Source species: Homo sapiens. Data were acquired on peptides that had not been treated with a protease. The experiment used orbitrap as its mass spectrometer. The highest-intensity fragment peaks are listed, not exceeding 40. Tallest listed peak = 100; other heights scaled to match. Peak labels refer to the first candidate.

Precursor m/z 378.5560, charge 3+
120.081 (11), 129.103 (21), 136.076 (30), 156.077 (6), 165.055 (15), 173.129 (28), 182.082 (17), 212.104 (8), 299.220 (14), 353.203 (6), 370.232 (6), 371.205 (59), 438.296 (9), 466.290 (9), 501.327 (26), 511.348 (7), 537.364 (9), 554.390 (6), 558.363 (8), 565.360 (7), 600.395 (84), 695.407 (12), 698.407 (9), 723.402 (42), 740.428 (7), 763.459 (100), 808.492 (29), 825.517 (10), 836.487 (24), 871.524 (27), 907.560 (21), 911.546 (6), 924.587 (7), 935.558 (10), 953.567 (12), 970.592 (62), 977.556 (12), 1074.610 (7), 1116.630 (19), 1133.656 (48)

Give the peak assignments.
182.082: y1 +Y | 763.459: y6 | 977.556: y8 +VD | 371.205: b3 +RVD | 740.428: b6 +GRR | 120.081: b2-NH3²⁺ | 723.402: b6-NH3 | 836.487: b7-NH3 | 935.558: b8-NH3 | 1133.656: parent | 370.232: int. GRR | 136.076: imm(Y)

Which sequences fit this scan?
RVDGRRLVY
Assignment confidence: confident
Alternatives: -